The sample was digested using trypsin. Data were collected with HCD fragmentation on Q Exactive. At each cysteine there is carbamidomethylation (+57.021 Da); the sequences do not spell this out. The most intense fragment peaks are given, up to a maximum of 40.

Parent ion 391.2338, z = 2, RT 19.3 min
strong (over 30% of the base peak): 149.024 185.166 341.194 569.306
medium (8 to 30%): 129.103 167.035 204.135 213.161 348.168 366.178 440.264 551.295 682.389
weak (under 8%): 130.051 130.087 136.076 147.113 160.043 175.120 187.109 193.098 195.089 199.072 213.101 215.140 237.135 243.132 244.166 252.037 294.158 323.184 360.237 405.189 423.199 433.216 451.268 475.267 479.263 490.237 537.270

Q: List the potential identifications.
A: VIEVHGK
ID confidence: 99%

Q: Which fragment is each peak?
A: {"129.10": "y1-H2O", "130.09": "y1-NH3", "147.11": "y1", "185.17": "a2", "187.11": "y2-NH3", "195.09": "int HG", "204.14": "y2", "213.16": "b2", "237.14": "int VH", "294.16": "int VHG", "323.18": "y3-H2O", "341.19": "y3", "348.17": "int EVH-H2O", "366.18": "int EVH", "423.20": "int EVHG", "440.26": "y4", "479.26": "int IEVH", "551.30": "y5-H2O", "569.31": "y5", "682.39": "y6"}

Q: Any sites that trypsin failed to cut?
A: No.

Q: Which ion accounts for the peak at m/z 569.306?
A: The ion observed at m/z 569.306 is y5. It represents the last 5 residues (EVHGK), charge 1+.

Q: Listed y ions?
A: y1, y2, y3, y4, y5 and y6.